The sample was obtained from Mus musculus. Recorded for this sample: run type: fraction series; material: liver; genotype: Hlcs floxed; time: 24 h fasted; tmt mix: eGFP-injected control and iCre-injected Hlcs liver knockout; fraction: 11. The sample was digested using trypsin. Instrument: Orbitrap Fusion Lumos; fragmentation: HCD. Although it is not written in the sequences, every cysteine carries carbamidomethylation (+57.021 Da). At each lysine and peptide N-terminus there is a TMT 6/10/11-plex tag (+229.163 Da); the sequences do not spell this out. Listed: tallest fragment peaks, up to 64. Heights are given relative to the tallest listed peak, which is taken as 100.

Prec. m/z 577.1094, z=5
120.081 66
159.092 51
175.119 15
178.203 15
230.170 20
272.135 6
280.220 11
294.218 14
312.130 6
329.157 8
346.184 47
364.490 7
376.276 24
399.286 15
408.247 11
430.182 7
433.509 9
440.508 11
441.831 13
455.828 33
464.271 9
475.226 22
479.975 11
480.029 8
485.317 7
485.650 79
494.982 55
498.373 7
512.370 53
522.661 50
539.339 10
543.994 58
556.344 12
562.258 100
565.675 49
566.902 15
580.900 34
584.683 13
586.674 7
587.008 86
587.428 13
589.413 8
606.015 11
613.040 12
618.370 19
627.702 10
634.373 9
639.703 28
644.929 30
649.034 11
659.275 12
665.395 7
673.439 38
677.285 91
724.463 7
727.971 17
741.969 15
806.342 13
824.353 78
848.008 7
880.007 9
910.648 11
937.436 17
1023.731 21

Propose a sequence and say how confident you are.
KPLLLHQGHM(+15.99)EWLFDSEGNR - 0.99

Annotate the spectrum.
imm. F 120.081, imm. W 159.092, y1 175.119, whole tag 230.170, y2-NH3 272.135, b1^2+ 294.218, y3-NH3 329.157, y3 346.184, b3^2+ 399.286, b4^2+ 455.828, y4 475.226, b9^3+ 494.982, b5^2+ 512.370, b10^3+ 543.994, y5 562.258, b6^2+ 580.900, b11^3+ 587.008, b1 587.428, b7^2+ 644.929, b12^3+ 649.034, y6-H2O 659.275, b8^2+ 673.439, y6 677.285, b9^2+ 741.969, y7-H2O 806.342, y7 824.353, b11^2+ 880.007, b4 910.648, y8 937.436, b5 1023.731

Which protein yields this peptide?
Alanine--glyoxylate aminotransferase 2, mitochondrial (Agxt2, Q3UEG6), residues 83 to 102.

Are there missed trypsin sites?
No missed sites.